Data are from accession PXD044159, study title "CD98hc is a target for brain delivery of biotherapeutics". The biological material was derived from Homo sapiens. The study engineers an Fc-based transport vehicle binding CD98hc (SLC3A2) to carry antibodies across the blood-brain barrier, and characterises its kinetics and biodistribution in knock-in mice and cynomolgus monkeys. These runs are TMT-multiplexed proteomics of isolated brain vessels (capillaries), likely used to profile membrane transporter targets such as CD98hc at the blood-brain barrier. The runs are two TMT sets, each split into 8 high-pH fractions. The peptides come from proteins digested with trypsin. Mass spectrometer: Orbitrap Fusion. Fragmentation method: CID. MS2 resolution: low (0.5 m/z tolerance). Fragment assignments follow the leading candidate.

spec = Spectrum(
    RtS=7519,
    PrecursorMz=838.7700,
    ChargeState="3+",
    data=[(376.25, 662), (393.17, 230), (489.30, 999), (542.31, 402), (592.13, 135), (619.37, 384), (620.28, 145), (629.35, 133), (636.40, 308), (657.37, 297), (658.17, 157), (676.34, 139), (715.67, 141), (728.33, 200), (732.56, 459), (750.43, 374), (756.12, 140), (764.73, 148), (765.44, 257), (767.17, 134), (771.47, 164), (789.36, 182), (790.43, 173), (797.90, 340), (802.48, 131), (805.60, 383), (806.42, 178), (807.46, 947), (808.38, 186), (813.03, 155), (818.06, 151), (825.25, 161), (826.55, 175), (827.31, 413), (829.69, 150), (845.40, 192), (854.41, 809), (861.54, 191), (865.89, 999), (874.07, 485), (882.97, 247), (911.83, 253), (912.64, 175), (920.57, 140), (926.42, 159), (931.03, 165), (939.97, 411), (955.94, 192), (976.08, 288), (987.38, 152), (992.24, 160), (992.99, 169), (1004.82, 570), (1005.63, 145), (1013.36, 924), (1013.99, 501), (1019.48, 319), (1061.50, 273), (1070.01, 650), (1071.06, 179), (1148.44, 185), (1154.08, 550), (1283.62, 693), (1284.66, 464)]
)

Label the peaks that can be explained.
376.25	y1 +K[+229.1629]
489.30	y2 +I
636.40	y3 +F
750.43	y4 +N
807.46	y5 +G
920.57	y6 +I
771.47	y11^2
657.37	y14^3 +QNW
676.34	b11^2
797.90	b13^2 +EN
854.41	b14^2 +I
882.97	b15^2 +G
939.97	b16^2 +N
1013.36	b17^2 +F
1070.01	b18^2 +I
845.40	b14-H2O^2
874.07	b15-H2O^2
931.03	b16-H2O^2
808.38	y5 M+1

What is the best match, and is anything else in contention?
INESTQNWHQLENIGNFIK[+229.1629] [secure]

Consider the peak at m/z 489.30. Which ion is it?
The ion y2 gives the peak at m/z 489.30; it corresponds to the last 2 residues (IK), charge 1+.

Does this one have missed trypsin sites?
It has none.